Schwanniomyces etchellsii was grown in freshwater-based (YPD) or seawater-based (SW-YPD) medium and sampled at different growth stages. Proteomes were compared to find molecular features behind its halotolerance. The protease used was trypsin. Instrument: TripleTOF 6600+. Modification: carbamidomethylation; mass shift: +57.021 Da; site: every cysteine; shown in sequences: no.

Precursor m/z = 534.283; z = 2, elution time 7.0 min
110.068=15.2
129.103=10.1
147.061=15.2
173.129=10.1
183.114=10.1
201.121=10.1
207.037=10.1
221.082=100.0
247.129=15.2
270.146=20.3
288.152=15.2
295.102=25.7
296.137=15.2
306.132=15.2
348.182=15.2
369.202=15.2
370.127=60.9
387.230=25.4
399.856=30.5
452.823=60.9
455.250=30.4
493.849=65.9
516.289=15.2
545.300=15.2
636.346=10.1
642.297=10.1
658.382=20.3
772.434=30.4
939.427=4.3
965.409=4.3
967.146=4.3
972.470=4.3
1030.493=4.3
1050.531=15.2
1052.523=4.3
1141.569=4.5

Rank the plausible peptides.
SAHNIIEQR
Chance of being right: 0.99
Other contenders: none

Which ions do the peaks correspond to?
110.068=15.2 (unknown)
129.103=10.1 (unknown)
147.061=15.2 (unknown)
173.129=10.1 (unknown)
183.114=10.1 (unknown)
201.121=10.1 (unknown)
207.037=10.1 (unknown)
221.082=100.0 (unknown)
247.129=15.2 (unknown)
270.146=20.3 (unknown)
288.152=15.2 (unknown)
295.102=25.7 (unknown)
296.137=15.2 (b3)
306.132=15.2 (unknown)
348.182=15.2 (unknown)
369.202=15.2 (unknown)
370.127=60.9 (unknown)
387.230=25.4 (unknown)
399.856=30.5 (unknown)
452.823=60.9 (unknown)
455.250=30.4 (y7 2+)
493.849=65.9 (unknown)
516.289=15.2 (unknown)
545.300=15.2 (y4)
636.346=10.1 (b6)
642.297=10.1 (unknown)
658.382=20.3 (y5)
772.434=30.4 (y6)
939.427=4.3 (unknown)
965.409=4.3 (unknown)
967.146=4.3 (unknown)
972.470=4.3 (unknown)
1030.493=4.3 (unknown)
1050.531=15.2 (unknown)
1052.523=4.3 (unknown)
1141.569=4.5 (unknown)

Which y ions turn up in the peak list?
y4, y5, y6 and y7.

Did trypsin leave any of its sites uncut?
Zero.

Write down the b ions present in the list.
b3 and b6.

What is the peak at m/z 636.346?
Assignment for m/z 636.346: b6, i.e. the first 6 residues (SAHNII), charge 1+.